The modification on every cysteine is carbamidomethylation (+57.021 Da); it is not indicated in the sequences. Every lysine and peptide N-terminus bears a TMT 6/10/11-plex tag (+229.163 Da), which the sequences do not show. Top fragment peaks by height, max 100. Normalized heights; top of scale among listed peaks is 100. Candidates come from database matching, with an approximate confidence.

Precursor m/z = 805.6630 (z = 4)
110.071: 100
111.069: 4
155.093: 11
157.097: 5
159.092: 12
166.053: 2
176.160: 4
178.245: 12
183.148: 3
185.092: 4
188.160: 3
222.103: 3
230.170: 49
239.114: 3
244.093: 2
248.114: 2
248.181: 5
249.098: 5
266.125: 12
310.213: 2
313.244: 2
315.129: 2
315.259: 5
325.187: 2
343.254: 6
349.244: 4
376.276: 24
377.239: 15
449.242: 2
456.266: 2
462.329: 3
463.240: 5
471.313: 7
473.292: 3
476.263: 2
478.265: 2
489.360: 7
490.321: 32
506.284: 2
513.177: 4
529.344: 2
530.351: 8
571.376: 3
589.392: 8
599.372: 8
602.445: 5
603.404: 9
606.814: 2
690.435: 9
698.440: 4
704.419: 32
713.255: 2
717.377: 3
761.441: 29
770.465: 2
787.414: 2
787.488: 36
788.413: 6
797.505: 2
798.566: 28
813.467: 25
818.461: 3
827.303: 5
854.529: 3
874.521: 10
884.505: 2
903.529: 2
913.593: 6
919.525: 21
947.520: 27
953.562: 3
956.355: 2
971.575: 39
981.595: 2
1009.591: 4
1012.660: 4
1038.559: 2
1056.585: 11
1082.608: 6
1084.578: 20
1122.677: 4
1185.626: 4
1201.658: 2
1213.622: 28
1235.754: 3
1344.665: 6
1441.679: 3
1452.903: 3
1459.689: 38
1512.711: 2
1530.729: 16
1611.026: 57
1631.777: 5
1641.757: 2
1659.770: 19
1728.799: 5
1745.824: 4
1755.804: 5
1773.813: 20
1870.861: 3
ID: FIVDGWHEMDAENPLHQPSPSLNK [99%]
Modifications: only the fixed ones
Theoretical neutral mass: 3218.6225 Da
Share of listed intensity explained: 69%
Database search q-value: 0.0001
From protein: Hydroxyacyl-coenzyme A dehydrogenase, mitochondrial (HADH, Q16836)
Residues: 272-295
Taxon: Homo sapiens
Precursor neutral mass: 3218.623 Da
Order not shown by the fragments: L15-Q17, L22-N23
Assignments:
| m/z | ion |
|---|---|
| 110.071 | H immonium |
| 157.097 | internal PS-CO |
| 159.092 | W immonium |
| 185.092 | internal PS |
| 230.170 | whole tag |
| 244.093 | internal EN |
| 266.125 | internal HQ |
| 315.129 | internal AEN |
| 325.187 | internal NPL |
| 349.244 | a1 |
| 376.276 | y1 |
| 377.239 | b1 |
| 462.329 | a2 |
| 473.292 | y2-NH3 |
| 476.263 | internal PLHQ |
| 490.321 | b2 |
| 513.177 | internal HEMD |
| 571.376 | b3-H2O |
| 589.392 | b3 |
| 603.404 | y3 |
| 690.435 | y4 |
| 704.419 | b4 |
| 761.441 | b5 |
| 770.465 | y5-NH3 |
| 787.488 | y5 |
| 874.521 | y6 |
| 919.525 | a6 |
| 947.520 | b6 |
| 953.562 | y7-H2O |
| 971.575 | y7 |
| 1056.585 | a7 |
| 1082.608 | y8-NH3 |
| 1084.578 | b7 |
| 1185.626 | a8 |
| 1213.622 | b8 |
| 1344.665 | b9 |
| 1441.679 | b10-H2O |
| 1459.689 | b10 |
| 1512.711 | b11-H2O |
| 1530.729 | b11 |
| 1631.777 | a12 |
| 1641.757 | b12-H2O |
| 1659.770 | b12 |
| 1745.824 | a13 |
| 1755.804 | b13-H2O |
| 1773.813 | b13 |
| 1870.861 | b14 |

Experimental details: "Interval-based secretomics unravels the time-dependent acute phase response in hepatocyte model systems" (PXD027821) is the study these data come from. The sample material stems from Homo sapiens. The sample: material: secretome (cell culture supernatant). Proteolysis: trypsin. The spectra were recorded on Q Exactive.